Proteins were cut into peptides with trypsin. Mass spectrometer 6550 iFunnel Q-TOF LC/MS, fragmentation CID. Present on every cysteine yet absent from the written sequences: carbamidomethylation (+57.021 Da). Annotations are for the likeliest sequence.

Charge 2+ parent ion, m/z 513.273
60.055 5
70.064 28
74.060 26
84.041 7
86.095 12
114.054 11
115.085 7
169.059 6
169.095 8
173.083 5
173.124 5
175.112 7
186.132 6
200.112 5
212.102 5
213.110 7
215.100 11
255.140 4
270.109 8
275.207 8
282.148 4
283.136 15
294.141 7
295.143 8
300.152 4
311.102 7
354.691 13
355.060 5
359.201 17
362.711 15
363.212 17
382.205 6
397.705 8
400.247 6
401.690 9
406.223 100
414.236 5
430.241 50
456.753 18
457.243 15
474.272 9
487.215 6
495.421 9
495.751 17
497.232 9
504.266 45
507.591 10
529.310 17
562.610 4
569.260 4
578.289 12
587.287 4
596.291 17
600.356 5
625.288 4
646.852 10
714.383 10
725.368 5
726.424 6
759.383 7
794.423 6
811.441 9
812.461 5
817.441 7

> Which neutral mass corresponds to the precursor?
It comes to 1024.531 Da, via (m/z − 1.00728) × 2.

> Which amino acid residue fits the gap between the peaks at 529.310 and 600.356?
A gap of 71.046 fits alanine (A), residue mass 71.037.

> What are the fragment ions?
359.201 (y3), 430.241 (y4), 529.310 (y5), 600.356 (y6), 714.383 (y7), 811.441 (y8), 406.223 (y8++), 456.753 (y9++), 114.054 (b1), 215.100 (b2), 497.232 (b5), 794.423 (y8-NH3), 397.705 (y8-NH3++), 294.141 (b3-H2O), 578.289 (b6-H2O), 504.266 (prec-H2O++), 169.095 (int. AP), 212.102 (int. PN), 382.205 (int. PNAV), 70.064 (immonium P), 74.060 (immonium T)

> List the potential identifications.
[Acetyl]-ATPNAVAPSR - 0.99

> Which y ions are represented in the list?
y3, y4, y5, y6, y7, y8 and y9.

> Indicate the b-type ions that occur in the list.
b1, b2 and b5.

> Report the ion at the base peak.
The peak at m/z 406.223 comes from y8++, that is, the last 8 residues (PNAVAPSR), charge 2+.